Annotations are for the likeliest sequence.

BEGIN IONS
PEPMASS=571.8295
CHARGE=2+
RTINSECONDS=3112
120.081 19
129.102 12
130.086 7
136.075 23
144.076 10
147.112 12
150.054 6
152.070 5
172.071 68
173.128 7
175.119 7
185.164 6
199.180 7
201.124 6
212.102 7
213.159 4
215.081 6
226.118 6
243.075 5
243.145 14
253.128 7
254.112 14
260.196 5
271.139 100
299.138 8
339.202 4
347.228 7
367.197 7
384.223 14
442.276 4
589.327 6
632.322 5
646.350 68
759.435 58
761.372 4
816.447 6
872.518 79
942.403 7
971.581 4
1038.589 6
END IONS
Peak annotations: y1 147.112 | y2 260.196 | y3 347.228 | y5 589.327 | y6 646.350 | y7 759.435 | y8 872.518 | y9 971.581 | b2 172.071 | b3 271.139 | b4 384.223 | y1-H2O 129.102 | y1-NH3 130.086 | b3-H2O 253.128 | b3-NH3 254.112 | b4-NH3 367.197 | a2 144.076 | a3 243.145 | int. SL-CO 173.128 | int. VL-CO 185.164 | int. SL 201.124 | int. VL 213.159
Putative peptide: NGVLIGNQSLK
Posterior probability: 0.99
Chemical formula: C49H87N15O16 | Calculated monoisotopic mass: 1141.6455 Da | Matched intensity: 79% | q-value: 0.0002 | Observed mass: 1141.644 Da | Order not shown by the fragments: N1-G2, N7-Q8

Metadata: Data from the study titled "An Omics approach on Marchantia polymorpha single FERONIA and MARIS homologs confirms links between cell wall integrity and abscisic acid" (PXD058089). Species sampled: Marchantia polymorpha. Recorded for this sample: run type: fraction series; material: thallus with rhizoids; pooled conditions: Tak-1, Tak-2, Mpfer-1, Mpmri-1; extract: strong cation exchange fractionation; fraction: SCX fraction 6. Proteins were digested with trypsin. Fragmentation by HCD; spectra measured on Q Exactive Plus.